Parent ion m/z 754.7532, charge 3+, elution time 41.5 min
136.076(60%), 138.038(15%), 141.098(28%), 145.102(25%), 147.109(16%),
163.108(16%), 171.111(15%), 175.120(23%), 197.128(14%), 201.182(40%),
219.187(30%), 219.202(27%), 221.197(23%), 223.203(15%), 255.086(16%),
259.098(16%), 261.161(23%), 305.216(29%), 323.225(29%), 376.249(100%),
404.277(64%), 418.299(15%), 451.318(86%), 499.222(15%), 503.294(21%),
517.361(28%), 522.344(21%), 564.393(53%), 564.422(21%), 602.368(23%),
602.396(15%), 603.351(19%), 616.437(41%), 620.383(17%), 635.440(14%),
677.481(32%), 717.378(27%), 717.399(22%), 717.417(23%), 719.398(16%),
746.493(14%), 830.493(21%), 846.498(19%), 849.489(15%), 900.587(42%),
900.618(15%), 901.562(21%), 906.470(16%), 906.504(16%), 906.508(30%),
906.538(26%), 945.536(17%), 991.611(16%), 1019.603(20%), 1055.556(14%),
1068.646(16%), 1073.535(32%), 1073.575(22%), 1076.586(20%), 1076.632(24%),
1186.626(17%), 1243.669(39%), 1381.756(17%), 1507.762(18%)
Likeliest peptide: (+304.21)-APFTQGLGLENIDVVTQR
Probability correct: 99%
Chemical formula: C93[13C]7H164N27[15N]O31 | Intensity explained: 26% | Cleavages seen: 12 of 17 | Precursor neutral mass: 2261.238 Da
Peak assignments: [(175.120, "y1"), (305.216, "tag ion"), (376.249, "b1"), (503.294, "y4"), (602.368, "y5"), (620.383, "b3"), (717.399, "y6"), (830.493, "y7"), (849.489, "b5"), (906.504, "b6"), (1019.603, "b7"), (1055.556, "y9-H2O"), (1073.575, "y9"), (1076.586, "b8"), (1186.626, "y10"), (1243.669, "y11")]

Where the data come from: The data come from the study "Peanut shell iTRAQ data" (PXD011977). The biological source of the sample is Arachis hypogaea. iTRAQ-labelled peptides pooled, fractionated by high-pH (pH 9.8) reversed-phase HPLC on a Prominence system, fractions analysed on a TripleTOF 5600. Conditions of this sample: run type: fraction series; material: shell; extract: high-pH reversed-phase peptide fraction; itraq channels: mixed treatment conditions. Digest: trypsin. Source instrument: TripleTOF 5600.